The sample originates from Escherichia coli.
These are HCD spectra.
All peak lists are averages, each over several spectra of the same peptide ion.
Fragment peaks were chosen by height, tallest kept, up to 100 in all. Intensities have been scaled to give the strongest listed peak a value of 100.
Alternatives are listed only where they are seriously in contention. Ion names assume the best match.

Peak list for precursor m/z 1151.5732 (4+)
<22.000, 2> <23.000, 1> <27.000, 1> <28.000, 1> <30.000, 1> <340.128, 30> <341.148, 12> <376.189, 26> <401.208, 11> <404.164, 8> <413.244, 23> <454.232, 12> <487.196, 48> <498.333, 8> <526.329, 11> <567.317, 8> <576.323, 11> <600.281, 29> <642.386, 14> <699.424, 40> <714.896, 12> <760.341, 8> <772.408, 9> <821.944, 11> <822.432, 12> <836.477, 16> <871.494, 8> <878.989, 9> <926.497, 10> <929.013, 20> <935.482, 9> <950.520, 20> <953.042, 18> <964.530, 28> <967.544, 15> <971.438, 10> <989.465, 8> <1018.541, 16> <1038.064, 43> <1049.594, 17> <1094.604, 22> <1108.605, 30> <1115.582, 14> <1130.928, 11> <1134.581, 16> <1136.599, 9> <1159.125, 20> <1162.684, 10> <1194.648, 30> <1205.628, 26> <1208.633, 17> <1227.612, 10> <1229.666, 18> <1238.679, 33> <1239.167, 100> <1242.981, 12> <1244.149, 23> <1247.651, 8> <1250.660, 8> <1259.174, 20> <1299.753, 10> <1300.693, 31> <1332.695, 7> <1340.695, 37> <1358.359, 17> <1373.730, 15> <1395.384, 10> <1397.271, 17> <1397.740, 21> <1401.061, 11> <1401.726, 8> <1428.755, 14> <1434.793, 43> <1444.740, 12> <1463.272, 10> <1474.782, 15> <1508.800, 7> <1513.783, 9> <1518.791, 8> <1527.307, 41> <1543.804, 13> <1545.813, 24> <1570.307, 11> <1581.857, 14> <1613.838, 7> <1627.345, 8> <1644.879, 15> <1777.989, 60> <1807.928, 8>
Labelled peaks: 1038.064: y19++; 699.424: y7; 1340.695: y24++; 1194.648: y22++; 964.530: y18++; 1205.628: y32+++; 1094.604: y20++; 1259.174: y23++; 950.520: y9; 1159.125: y21++; 929.013: y17++; 1049.594: y10; 1397.271: y25++; 836.477: y8; 1115.582: y39++++; 1428.755: y13; 1543.804: y14; 714.896: y13++; 822.432: y15++ M+1; 821.944: y15++; 1570.307: y28++; 971.438: b9-H2O; 1299.753: y12; 1162.684: y11; 772.408: y14++; 1807.928: y32++; 989.465: b9; 404.164: b4; 1250.660: y23-NH3++; 760.341: b7
Possible peptides:
1) GSQMQDLTQPQHINTMLYEAELFATLVDEHLVNHPGLAVSR (0.99)
Monoisotopic mass: 4602.2635 Da; Backbone bonds with an ion: 23 of 40